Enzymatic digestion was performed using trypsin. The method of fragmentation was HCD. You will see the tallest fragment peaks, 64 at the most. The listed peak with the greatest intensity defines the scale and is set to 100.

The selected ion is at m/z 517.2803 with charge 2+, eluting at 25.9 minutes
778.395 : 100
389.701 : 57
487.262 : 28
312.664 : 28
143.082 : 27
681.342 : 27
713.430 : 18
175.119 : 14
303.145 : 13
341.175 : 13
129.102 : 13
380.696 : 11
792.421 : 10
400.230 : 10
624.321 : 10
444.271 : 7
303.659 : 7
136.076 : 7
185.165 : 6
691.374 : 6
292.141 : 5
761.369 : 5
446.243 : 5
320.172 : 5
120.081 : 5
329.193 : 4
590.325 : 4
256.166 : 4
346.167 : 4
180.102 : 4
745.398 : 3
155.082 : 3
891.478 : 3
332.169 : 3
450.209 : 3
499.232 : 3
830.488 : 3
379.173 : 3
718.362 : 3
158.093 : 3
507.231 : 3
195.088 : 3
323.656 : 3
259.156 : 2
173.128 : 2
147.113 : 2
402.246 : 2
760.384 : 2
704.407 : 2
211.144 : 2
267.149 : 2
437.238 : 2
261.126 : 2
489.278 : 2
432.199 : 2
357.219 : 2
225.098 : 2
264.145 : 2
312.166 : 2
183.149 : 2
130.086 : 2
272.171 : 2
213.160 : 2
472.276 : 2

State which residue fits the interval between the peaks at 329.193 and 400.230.
A residue mass of 71.037, that of alanine (A), matches the observed gap of 71.037.

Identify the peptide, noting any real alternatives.
(carb)-VLPGHSAGPR, confident, 99%

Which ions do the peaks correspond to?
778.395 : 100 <y8>
389.701 : 57 <y8²⁺>
487.262 : 28 <y5>
312.664 : 28 <y6²⁺>
143.082 : 27 <b1>
681.342 : 27 <y7>
713.430 : 18 <unassigned>
175.119 : 14 <y1>
303.145 : 13 <unassigned>
341.175 : 13 <y7²⁺>
129.102 : 13 <unassigned>
380.696 : 11 <y8-H2O²⁺>
792.421 : 10 <unassigned>
400.230 : 10 <y4>
624.321 : 10 <y6>
444.271 : 7 <unassigned>
303.659 : 7 <y6-H2O²⁺>
136.076 : 7 <unassigned>
185.165 : 6 <unassigned>
691.374 : 6 <unassigned>
292.141 : 5 <internal-PGH>
761.369 : 5 <y8-NH3>
446.243 : 5 <y9²⁺>
320.172 : 5 <unassigned>
120.081 : 5 <unassigned>
329.193 : 4 <y3>
590.325 : 4 <unassigned>
256.166 : 4 <b2>
346.167 : 4 <unassigned>
180.102 : 4 <unassigned>
745.398 : 3 <unassigned>
155.082 : 3 <internal-PG>
891.478 : 3 <y9>
332.169 : 3 <y7-H2O²⁺>
450.209 : 3 <internal-PGHSA>
499.232 : 3 <unassigned>
830.488 : 3 <unassigned>
379.173 : 3 <internal-PGHS>
718.362 : 3 <unassigned>
158.093 : 3 <y1-NH3>
507.231 : 3 <internal-PGHSAG>
195.088 : 3 <internal-GH>
323.656 : 3 <unassigned>
259.156 : 2 <unassigned>
173.128 : 2 <unassigned>
147.113 : 2 <unassigned>
402.246 : 2 <unassigned>
760.384 : 2 <y8-H2O>
704.407 : 2 <unassigned>
211.144 : 2 <internal-LP>
267.149 : 2 <unassigned>
437.238 : 2 <y9-H2O²⁺>
261.126 : 2 <unassigned>
489.278 : 2 <unassigned>
432.199 : 2 <unassigned>
357.219 : 2 <unassigned>
225.098 : 2 <internal-HS>
264.145 : 2 <unassigned>
312.166 : 2 <y3-NH3>
183.149 : 2 <internal-LP-CO>
130.086 : 2 <unassigned>
272.171 : 2 <y2>
213.160 : 2 <unassigned>
472.276 : 2 <unassigned>

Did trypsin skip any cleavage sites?
Missed cleavages: none.